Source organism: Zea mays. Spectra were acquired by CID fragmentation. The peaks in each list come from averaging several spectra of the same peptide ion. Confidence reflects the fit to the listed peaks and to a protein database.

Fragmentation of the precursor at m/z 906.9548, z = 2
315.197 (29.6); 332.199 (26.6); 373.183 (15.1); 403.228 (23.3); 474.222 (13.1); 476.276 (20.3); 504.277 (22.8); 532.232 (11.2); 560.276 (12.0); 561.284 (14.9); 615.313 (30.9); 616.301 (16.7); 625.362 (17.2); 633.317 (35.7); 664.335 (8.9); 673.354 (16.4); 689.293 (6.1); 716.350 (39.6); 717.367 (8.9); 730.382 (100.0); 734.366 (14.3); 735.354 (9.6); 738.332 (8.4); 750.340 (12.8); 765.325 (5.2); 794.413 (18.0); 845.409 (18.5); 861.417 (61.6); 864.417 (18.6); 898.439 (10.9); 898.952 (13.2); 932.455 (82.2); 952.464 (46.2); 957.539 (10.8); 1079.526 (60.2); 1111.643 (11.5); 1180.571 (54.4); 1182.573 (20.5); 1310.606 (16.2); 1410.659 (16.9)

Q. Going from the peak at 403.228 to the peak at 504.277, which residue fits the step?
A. The residue mass of threonine (T) is 101.048, which matches the gap of 101.049.

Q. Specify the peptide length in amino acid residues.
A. Length: 17 residues.

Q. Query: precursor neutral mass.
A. 1811.895 Da, from (m/z − 1.00728) × 2.

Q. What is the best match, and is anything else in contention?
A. ALFATETFAMGLNMPAK
Confidence: 0.99

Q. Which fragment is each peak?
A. {"315.197": "y(3)", "373.183": "AMGL internal", "403.228": "b(4)", "476.276": "a(5)", "504.277": "b(5)", "560.276": "y(5)", "615.313": "b(6)-H2O", "633.317": "b(6)", "673.354": "y(6)", "716.350": "b(7)-H2O", "730.382": "y(7)", "734.366": "b(7)", "861.417": "y(8)", "898.439": "precursor-NH3++", "898.952": "precursor-NH3++ iso1", "932.455": "y(9)", "952.464": "b(9)", "1079.526": "y(10)", "1180.571": "y(11)", "1410.659": "y(13)"}

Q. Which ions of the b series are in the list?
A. b4, b5, b6, b7 and b9.

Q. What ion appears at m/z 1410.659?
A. The peak at m/z 1410.659 is the ion y(13), which here means the last 13 residues (TETFAMGLNMPAK), charge 1+.